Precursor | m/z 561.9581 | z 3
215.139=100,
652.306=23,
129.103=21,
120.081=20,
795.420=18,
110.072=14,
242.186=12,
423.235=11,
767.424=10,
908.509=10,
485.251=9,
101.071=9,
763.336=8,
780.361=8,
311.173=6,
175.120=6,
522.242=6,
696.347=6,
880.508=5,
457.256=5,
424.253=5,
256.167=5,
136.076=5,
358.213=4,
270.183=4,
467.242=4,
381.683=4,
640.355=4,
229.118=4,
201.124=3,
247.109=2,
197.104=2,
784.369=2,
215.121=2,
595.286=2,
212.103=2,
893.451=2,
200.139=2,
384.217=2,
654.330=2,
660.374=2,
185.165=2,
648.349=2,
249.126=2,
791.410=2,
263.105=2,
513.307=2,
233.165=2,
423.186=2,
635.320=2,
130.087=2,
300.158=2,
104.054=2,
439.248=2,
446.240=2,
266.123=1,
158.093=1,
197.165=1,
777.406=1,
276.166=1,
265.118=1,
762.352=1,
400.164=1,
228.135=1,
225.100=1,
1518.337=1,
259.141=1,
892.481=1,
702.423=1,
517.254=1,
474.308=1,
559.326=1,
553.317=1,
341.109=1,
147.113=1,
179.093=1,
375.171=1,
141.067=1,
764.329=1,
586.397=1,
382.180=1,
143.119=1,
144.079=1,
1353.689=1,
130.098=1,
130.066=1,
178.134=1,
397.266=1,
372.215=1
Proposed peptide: [Carbamidomethyl]-VIKDFMIQGGDFTR [leaning, 70%]
Peak labels:
immonium Q 101.071
immonium M 104.054
immonium F 120.081
a1 129.103
y1-NH3 158.093
y1 175.120
a2 242.186
y2-NH3 259.141
b2 270.183
y2 276.166
y7-H2O²⁺ 381.683
y7-NH3²⁺ 382.180
y3 423.235
b4 513.307
internal KDFM 522.242
y5 595.286
y6 652.306
b5 660.374
b12-NH3²⁺ 696.347
y7-H2O 762.352
y7-NH3 763.336
y7 780.361
b6 791.410
y8 893.451

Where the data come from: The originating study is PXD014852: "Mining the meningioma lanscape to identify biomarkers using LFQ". The biological material was derived from Homo sapiens. Recorded for this sample: material: brain tumor tissue; clinical group: meningioma. Cleaved with trypsin. The spectra come from Q Exactive, and fragmentation was by HCD.